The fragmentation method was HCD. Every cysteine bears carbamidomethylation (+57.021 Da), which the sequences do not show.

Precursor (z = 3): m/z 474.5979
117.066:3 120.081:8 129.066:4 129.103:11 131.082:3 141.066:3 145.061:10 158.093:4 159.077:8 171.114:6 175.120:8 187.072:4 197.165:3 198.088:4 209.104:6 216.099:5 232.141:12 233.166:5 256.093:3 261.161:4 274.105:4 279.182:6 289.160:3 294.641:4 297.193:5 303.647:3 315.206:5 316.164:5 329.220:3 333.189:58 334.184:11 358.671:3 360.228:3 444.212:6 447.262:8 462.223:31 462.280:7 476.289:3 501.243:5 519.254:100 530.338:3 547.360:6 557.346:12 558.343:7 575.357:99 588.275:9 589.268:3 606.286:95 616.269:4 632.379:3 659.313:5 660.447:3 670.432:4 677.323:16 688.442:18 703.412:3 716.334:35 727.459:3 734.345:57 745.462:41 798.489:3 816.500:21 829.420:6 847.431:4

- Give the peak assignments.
  175.12 [y1], 232.14 [y2], 333.19 [y3], 519.25 [y5], 606.29 [y6], 303.65 [y6^2], 677.32 [y7], 734.35 [y8], 847.43 [y9], 315.21 [b3], 575.36 [b5], 688.44 [b6], 745.46 [b7], 816.50 [b8], 158.09 [y1-NH3], 316.16 [y3-NH3], 501.24 [y5-H2O], 588.28 [y6-H2O], 294.64 [y6-H2O^2], 659.31 [y7-H2O], 716.33 [y8-H2O], 358.67 [y8-H2O^2], 829.42 [y9-H2O], 297.19 [b3-H2O], 557.35 [b5-H2O], 670.43 [b6-H2O], 727.46 [b7-H2O], 798.49 [b8-H2O], 547.36 [a5], 660.45 [a6], 117.07 [int. SG-CO], 129.07 [int. GA], 131.08 [int. AS-CO], 141.07 [int. AS-H2O], 145.06 [int. SG], 159.08 [int. AS], 171.11 [int. LG], 187.07 [int. GE], 198.09 [int. GAS-H2O], 216.10 [int. GAS], 233.17 [int. FI-CO], 256.09 [int. SGE-H2O], 261.16 [int. FI], 274.11 [int. SGE], 360.23 [int. VFI], 447.26 [int. SVFI], 120.08 [imm F]

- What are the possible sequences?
  KSVFILGASGETGR (almost certain, 99%)

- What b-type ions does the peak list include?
  b3, b5, b6, b7 and b8.

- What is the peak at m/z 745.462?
  At m/z 745.462 the ion is b7, which denotes the first 7 residues (KSVFILG), charge 1+.

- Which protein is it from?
  Protein HTATIP2 (HTATIP2, Q9BUP3), residues 19 to 32.